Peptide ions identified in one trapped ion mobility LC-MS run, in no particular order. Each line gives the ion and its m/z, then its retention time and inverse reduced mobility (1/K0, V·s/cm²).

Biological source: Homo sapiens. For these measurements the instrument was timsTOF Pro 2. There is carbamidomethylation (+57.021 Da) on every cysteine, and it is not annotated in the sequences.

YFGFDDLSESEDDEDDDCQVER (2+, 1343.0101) RT 77.1 min; 1/K0 = 1.310
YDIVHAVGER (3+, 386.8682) RT 47.6 min; 1/K0 = 0.791
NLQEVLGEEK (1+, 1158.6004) RT 54.1 min; 1/K0 = 1.422
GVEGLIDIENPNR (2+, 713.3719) RT 68.8 min; 1/K0 = 1.009
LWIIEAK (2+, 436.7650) RT 66.6 min; 1/K0 = 0.831
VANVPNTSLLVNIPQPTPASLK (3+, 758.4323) RT 85.3 min; 1/K0 = 0.929
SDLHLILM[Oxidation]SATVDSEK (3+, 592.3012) RT 66.0 min; 1/K0 = 0.901
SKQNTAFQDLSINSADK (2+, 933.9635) RT 52.4 min; 1/K0 = 1.131
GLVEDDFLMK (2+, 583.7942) RT 73.9 min; 1/K0 = 0.929
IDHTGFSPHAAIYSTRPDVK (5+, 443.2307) RT 48.3 min; 1/K0 = 0.845
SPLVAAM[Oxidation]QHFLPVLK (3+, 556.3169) RT 75.2 min; 1/K0 = 0.931
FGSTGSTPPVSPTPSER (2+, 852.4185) RT 47.6 min; 1/K0 = 1.055
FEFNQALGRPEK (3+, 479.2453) RT 53.7 min; 1/K0 = 0.800
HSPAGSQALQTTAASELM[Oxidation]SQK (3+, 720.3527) RT 49.4 min; 1/K0 = 1.012
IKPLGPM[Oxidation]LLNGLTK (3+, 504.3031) RT 68.7 min; 1/K0 = 0.780
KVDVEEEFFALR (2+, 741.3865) RT 74.5 min; 1/K0 = 1.027